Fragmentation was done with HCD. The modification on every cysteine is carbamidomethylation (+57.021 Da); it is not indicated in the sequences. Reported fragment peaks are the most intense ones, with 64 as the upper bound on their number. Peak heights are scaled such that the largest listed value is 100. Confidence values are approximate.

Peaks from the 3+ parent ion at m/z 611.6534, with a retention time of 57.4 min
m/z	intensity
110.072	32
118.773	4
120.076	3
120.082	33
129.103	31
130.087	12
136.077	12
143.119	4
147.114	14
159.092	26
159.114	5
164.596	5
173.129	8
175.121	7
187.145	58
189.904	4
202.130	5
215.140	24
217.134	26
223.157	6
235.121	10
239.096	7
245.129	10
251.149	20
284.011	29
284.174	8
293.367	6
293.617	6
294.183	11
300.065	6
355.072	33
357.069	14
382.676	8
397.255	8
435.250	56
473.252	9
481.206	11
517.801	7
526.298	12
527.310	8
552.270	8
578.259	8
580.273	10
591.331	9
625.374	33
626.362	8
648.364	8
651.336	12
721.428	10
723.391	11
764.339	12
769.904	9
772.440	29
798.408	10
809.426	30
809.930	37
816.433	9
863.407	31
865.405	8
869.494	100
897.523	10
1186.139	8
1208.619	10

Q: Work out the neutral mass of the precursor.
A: Using (m/z − 1.00728) × 3, the mass is 1831.938 Da.

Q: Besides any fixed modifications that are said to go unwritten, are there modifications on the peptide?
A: No, none.

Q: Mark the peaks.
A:
mz,ion
110.072,H immonium
120.082,F immonium
129.103,y1-H2O
130.087,y1-NH3
147.114,y1
159.092,W immonium
217.134,internal-PF-CO
235.121,internal-PH
245.129,internal-PF
284.174,y2
382.676,b6++
397.255,y3
435.250,y7++
481.206,internal-HLDD
526.298,y4
578.259,internal-PHLDD
625.374,y5
723.391,internal-PFVELH
764.339,b6
772.440,y6
863.407,b7
869.494,y7

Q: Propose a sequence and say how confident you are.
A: WPHLDDVTPFVELHK - 99%